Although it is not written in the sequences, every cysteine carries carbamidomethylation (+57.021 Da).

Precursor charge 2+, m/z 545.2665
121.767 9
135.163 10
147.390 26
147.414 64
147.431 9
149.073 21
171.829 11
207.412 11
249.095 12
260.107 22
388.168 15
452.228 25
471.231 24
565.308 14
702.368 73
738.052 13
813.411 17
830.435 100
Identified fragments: 452.228 [y3 +NYR] | 565.308 [y4 +I] | 702.368 [y5 +H] | 830.435 [y6 +Q] | 260.107 [b2 +MQ] | 388.168 [b3 +Q] | 813.411 [y6-NH3] | 471.231 [y7-NH3++]
Leading candidate: MQQHINYR
Probability correct: 99%
Monoisotopic mass: 1088.5185 Da
Precursor mass error: -0.1 ppm
Cleavages seen: 4 of 7
Taxon: Spodoptera frugiperda
Precursor neutral mass: 1088.518 Da

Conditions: The study's record names Spodoptera frugiperda and Trichoplusia ni. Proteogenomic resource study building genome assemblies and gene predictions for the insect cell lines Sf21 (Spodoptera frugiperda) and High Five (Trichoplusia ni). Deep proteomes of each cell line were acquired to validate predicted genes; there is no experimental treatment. The sample: strain: High Five; material: cells; extract: tryptic peptides, high pH reversed-phase prefractionated; method: MaxQuant Andromeda peak list, HCD FTMS. Protein digestion was performed with trypsin. Peaks come from MaxQuant's processed lists, in which most multiply charged fragments are given as 1+.